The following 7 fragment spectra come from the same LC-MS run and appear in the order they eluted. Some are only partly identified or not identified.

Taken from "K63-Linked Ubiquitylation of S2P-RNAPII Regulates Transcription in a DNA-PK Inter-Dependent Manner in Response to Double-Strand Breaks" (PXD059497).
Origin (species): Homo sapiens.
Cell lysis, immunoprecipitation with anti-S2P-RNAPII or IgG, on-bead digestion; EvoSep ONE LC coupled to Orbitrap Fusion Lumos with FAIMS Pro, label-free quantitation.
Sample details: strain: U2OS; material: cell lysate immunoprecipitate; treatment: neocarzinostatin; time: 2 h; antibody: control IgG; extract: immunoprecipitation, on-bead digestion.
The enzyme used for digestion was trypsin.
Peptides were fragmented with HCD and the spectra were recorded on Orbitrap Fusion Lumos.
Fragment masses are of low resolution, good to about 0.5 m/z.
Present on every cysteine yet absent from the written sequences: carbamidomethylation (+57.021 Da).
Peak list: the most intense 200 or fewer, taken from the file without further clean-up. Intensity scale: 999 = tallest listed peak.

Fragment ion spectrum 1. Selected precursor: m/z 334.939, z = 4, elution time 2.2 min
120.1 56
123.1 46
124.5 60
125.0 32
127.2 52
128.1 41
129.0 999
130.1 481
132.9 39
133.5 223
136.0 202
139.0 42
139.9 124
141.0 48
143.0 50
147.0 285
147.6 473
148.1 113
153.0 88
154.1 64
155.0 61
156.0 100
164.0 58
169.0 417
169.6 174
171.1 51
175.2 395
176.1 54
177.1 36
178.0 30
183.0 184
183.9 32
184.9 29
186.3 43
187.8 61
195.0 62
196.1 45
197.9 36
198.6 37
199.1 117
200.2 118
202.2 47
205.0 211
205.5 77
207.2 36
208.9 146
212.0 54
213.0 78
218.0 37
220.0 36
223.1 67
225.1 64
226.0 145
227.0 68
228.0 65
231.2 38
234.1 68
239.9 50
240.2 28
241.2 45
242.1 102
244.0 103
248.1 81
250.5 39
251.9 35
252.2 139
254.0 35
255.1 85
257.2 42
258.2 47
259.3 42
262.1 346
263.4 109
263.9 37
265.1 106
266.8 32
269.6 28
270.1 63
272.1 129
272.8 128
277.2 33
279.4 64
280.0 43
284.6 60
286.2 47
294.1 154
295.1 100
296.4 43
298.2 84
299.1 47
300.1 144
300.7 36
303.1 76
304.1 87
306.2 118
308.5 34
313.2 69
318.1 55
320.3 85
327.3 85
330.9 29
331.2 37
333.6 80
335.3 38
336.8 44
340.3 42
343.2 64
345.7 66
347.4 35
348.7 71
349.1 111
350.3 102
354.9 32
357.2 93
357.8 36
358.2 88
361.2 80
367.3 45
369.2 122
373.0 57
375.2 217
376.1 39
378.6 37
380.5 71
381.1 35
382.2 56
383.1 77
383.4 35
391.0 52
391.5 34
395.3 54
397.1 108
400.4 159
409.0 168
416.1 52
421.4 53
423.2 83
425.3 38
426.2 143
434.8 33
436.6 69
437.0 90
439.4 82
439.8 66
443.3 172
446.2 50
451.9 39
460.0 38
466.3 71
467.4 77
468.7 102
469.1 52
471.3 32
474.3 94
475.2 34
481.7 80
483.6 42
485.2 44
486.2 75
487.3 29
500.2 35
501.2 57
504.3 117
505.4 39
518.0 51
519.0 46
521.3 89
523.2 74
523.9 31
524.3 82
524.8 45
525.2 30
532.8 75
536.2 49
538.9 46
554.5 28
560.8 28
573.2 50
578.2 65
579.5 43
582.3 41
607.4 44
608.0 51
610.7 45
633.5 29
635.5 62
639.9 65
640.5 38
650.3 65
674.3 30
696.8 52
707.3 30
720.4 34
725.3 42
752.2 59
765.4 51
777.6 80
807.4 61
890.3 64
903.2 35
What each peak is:
* 147.0 = y1
* 262.1 = y2
* 375.2 = y3
* 294.1 = b2
* 147.6 = b2++
* 409.0 = b3
* 481.7 = b8++
* 129.0 = y1-H2O
* 244.0 = y2-H2O
* 357.2 = y3-H2O
* 376.1 = y3 M+1
Peptide candidates:
1) HRDPEKAKLDK - high
Modifications: none | Molecular formula: C57H97N19O18 | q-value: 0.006 | From protein: Elongin-A (ELOA, Q14241)

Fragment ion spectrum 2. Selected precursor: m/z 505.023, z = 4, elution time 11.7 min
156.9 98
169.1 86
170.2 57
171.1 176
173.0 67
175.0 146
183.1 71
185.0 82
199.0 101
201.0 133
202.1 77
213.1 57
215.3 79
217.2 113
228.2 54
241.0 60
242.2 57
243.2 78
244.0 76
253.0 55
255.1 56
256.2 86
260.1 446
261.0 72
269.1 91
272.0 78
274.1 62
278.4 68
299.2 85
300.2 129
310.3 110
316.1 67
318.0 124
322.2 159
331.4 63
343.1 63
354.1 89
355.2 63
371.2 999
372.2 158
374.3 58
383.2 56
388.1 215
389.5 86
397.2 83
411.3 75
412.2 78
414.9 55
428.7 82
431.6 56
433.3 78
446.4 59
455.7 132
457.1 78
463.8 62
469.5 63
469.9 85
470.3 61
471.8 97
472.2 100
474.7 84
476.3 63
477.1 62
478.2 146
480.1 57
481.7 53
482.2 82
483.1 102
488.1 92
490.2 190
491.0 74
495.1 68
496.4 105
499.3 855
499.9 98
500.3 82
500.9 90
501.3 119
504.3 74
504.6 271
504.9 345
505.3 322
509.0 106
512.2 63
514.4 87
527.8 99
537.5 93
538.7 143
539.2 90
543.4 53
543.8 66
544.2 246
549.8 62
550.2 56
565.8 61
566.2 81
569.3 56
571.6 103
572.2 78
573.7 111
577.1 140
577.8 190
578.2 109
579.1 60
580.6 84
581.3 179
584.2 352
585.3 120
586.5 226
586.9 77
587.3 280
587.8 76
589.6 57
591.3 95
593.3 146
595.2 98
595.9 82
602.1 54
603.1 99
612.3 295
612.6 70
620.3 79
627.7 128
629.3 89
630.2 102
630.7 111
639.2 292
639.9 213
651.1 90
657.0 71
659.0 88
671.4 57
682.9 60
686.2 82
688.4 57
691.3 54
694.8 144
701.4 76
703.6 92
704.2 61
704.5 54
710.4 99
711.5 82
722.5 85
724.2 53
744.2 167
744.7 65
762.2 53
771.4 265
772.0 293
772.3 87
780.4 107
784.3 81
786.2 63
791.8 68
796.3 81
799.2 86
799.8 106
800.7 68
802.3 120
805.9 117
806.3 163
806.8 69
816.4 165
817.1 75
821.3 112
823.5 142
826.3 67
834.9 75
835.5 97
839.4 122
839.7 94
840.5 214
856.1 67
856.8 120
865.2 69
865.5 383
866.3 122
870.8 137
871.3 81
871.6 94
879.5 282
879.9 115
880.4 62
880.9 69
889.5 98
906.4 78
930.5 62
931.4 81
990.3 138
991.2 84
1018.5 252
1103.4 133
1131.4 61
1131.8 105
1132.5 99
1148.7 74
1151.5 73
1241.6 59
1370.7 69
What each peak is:
* 260.1 = y2
* 476.3 = y4
* 591.3 = y5
* 595.9 = y10++
* 639.2 = y11++
* 703.6 = y12++
* 256.2 = b2
* 371.2 = b3
* 499.3 = b4
* 612.3 = b5
* 471.8 = b8++
* 771.4 = b13++
* 879.5 = b15++
* 482.2 = b4-NH3
* 228.2 = a2
* 343.1 = a3
* 584.2 = a5
* 372.2 = b3 M+1
Peptide candidates:
1) RVDQLKSDQSRLDSELK - fairly high
Modifications: none | Molecular formula: C83H145N27O31 | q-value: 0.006 | From protein: Keratin, type II cytoskeletal 1 (KRT1, P04264)

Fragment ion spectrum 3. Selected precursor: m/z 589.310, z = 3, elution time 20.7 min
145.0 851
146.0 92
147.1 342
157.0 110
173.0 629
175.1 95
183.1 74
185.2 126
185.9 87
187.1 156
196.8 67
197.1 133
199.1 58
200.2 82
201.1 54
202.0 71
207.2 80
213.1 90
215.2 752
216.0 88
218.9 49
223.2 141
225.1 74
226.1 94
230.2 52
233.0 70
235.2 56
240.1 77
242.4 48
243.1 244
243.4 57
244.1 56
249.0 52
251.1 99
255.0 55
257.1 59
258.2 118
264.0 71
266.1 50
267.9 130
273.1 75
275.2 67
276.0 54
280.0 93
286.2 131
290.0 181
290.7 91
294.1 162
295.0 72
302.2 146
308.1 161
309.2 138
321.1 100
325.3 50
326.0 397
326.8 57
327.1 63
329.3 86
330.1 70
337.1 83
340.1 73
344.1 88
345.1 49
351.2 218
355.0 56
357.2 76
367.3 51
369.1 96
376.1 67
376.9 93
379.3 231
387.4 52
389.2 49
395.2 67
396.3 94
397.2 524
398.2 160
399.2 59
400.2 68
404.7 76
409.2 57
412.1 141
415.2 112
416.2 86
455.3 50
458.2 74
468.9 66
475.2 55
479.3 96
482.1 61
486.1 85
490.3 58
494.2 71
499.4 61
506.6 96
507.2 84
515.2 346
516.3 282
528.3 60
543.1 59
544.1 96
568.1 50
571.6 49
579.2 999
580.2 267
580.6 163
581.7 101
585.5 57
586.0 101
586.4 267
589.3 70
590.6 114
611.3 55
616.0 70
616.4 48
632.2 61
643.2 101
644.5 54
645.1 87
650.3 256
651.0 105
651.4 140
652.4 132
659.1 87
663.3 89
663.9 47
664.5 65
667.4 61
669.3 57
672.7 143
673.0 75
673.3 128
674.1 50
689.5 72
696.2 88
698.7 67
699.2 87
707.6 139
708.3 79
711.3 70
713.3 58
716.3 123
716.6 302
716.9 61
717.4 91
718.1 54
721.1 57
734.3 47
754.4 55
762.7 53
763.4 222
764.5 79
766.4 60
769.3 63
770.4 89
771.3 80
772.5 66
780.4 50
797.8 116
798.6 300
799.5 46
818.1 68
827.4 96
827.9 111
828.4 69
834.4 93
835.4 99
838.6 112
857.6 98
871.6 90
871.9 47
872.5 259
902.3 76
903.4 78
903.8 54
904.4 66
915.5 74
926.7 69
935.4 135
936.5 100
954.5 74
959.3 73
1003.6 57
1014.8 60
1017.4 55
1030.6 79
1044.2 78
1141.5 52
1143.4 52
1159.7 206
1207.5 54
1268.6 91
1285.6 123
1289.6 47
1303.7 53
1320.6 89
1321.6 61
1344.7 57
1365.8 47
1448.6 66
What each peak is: none made
Peptide candidates: not identified

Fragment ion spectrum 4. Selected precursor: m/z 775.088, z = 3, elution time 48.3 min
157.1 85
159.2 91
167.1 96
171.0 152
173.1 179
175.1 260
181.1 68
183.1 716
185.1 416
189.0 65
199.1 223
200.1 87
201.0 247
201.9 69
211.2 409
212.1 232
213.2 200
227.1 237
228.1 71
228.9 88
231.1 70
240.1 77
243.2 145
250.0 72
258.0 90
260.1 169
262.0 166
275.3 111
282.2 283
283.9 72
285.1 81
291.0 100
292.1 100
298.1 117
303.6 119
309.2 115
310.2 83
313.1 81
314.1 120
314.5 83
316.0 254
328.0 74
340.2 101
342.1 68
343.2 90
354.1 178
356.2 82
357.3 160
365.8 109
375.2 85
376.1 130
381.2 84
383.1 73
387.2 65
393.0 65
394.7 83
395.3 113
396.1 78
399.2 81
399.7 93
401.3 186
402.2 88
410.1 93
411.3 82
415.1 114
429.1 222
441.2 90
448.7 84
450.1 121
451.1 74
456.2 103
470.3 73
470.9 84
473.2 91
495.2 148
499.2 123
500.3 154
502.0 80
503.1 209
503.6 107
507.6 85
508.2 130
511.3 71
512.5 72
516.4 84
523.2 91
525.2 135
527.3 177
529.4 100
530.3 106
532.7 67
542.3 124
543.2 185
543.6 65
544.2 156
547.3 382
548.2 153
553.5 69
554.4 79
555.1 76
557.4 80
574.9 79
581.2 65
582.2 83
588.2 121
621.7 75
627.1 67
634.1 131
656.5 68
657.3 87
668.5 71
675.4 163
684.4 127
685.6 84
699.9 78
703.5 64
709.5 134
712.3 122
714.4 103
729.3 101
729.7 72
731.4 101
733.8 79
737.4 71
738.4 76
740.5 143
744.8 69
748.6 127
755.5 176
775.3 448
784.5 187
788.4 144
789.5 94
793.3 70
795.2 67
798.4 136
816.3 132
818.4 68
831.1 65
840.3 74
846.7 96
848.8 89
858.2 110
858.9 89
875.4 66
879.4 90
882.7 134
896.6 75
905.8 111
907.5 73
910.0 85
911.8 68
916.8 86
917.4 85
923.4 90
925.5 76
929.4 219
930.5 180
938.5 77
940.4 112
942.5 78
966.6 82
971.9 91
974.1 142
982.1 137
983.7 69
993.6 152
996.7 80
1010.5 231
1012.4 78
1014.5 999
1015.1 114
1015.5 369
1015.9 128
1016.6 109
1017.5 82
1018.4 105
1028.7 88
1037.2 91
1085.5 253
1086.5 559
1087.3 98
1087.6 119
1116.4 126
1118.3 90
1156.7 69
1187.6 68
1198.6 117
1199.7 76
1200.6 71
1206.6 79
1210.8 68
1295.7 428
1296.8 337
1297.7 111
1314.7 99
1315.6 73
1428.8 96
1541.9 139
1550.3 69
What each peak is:
* 450.1 = y4
* 547.3 = y5
* 675.4 = y6
* 788.4 = y7
* 917.4 = y8
* 1014.5 = y9
* 1085.5 = y10
* 1198.6 = y11
* 1295.7 = y12
* 729.3 = b7
* 816.3 = b8
* 657.3 = y6-H2O
* 712.3 = b7-NH3
* 157.1 = b2-H2O or y1-H2O
* 175.1 = y1 or b2
* 798.4 = b8-H2O or y15++
* 548.2 = y5 M+1
* 789.5 = y7 M+1
* 1199.7 = y11 M+1
* 1296.8 = y12 M+1
Peptide candidates:
1) SSVKTPESIVPIAPELQPSTSR - high
Modifications: none | Molecular formula: C101H171N27O35 | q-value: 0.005 | From protein: Mediator of DNA damage checkpoint protein 1 (MDC1, Q14676)

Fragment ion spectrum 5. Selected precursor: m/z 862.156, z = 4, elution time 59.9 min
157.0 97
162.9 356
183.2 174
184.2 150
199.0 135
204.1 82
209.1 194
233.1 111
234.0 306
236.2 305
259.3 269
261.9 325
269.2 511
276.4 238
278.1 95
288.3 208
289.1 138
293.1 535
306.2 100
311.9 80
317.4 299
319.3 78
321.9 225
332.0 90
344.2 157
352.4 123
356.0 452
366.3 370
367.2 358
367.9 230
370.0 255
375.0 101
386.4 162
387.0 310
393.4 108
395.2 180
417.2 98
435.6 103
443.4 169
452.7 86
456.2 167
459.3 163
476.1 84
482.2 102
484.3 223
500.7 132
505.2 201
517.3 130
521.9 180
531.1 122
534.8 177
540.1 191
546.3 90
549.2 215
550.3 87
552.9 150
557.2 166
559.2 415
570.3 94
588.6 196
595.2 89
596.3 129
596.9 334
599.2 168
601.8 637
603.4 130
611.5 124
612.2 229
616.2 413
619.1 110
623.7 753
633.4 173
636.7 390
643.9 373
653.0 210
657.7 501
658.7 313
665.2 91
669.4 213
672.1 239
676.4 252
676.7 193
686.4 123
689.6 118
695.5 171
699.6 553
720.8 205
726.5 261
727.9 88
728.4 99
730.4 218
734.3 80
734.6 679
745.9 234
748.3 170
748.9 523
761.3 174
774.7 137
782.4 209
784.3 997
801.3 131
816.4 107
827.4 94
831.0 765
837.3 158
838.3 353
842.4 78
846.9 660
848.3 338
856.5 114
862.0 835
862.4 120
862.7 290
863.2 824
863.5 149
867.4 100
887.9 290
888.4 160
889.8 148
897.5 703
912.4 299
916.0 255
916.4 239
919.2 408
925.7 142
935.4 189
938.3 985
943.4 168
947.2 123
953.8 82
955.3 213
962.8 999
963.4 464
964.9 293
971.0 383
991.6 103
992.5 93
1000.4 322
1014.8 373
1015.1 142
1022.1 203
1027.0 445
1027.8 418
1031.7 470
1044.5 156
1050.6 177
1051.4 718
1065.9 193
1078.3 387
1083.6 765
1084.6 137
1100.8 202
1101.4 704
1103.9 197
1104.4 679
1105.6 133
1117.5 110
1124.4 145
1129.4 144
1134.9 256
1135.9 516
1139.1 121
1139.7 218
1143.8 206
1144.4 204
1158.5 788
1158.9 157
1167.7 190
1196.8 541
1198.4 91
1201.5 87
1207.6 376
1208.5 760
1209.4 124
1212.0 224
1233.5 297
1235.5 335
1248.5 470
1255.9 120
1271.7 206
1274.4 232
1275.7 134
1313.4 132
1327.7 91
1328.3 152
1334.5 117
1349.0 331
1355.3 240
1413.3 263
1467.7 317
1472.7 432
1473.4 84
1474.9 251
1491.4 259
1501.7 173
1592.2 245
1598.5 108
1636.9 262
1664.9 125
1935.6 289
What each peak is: none made
Peptide candidates: unidentified

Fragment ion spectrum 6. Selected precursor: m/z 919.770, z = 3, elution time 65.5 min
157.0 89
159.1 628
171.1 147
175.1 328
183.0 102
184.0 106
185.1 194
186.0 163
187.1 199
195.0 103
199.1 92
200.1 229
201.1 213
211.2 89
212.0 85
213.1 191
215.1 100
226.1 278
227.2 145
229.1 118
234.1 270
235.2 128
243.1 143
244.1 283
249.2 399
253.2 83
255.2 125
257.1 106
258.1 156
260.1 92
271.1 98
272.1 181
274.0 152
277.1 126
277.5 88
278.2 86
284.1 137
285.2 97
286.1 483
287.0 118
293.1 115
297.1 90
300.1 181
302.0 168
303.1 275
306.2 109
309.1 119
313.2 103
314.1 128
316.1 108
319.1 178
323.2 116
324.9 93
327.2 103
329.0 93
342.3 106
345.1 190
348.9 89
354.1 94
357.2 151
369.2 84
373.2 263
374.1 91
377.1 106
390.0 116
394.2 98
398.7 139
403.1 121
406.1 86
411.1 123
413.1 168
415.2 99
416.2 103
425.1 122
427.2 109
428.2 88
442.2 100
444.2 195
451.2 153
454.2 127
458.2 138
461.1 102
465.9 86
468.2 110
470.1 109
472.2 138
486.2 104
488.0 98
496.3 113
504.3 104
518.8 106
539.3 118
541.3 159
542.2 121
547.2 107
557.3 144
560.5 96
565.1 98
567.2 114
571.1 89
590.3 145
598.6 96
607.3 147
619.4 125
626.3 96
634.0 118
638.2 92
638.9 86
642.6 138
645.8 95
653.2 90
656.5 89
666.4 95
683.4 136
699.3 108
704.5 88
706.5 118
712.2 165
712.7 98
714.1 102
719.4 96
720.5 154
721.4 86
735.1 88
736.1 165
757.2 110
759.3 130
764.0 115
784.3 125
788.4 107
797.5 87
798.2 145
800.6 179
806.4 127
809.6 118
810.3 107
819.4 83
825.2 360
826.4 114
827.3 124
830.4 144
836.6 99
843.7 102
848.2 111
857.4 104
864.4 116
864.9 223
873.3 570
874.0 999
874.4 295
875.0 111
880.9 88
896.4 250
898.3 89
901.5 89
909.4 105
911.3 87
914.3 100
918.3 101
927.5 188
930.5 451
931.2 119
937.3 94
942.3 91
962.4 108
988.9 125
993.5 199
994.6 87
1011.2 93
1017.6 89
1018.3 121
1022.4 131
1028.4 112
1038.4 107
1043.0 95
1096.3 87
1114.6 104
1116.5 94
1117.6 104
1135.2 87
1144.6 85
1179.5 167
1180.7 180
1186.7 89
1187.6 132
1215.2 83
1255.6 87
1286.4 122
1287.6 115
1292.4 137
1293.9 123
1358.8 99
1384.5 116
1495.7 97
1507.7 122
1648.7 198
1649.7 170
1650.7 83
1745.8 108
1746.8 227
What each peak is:
* 234.1 = y2
* 175.1 = y3++
* 607.3 = y5
* 864.4 = y7
* 993.5 = y8
* 1179.5 = y9
* 1648.7 = y13
* 825.2 = y13++
* 1745.8 = y14
* 873.3 = y14++
* 930.5 = y15++
* 171.1 = b2
* 286.1 = b3
* 472.2 = b4
* 784.3 = b7
* 898.3 = b8
* 159.1 = immonium W
* 994.6 = y8 M+1
* 1649.7 = y13 M+1
Peptide candidates:
1) VADWLAQNNPPQMLWERTEEDSK - high
Modifications: none | Molecular formula: C120H181N33O40S | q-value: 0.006 | From protein: Centrosomal protein of 170 kDa (CEP170, Q5SW79)

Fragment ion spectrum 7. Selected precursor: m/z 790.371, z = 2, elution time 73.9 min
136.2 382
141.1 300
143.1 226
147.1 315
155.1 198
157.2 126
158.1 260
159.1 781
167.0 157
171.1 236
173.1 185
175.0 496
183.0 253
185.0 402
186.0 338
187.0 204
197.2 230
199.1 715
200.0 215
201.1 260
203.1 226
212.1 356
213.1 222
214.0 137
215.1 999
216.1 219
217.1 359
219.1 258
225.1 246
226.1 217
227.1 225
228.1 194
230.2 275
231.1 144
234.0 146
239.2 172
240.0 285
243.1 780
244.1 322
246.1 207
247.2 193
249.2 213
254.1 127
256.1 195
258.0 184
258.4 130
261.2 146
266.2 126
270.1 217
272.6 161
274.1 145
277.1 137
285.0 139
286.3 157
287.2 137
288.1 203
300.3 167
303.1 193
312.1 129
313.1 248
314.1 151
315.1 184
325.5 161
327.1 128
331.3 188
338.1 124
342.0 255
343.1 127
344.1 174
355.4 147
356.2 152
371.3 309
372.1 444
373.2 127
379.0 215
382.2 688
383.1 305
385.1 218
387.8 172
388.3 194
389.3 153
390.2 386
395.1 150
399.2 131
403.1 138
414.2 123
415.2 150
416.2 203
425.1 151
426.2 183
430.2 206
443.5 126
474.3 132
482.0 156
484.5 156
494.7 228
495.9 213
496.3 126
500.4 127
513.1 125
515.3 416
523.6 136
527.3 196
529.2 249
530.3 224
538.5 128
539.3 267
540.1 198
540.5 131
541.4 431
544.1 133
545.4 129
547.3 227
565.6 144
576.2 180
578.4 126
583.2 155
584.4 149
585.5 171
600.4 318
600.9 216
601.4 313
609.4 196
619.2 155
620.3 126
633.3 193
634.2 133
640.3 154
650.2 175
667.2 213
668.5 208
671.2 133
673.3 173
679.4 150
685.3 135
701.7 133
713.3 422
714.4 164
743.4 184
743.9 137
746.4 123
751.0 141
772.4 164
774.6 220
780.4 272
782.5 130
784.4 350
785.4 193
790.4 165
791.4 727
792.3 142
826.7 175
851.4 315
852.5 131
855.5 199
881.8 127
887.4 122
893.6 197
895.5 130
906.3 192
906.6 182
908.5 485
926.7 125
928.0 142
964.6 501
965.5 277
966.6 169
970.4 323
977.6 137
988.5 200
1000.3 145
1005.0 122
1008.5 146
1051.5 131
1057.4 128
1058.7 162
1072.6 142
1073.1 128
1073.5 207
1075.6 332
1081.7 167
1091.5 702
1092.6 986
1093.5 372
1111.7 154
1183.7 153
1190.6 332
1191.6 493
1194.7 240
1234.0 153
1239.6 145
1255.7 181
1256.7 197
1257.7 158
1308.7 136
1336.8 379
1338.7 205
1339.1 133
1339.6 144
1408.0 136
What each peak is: none made
Peptide candidates: none found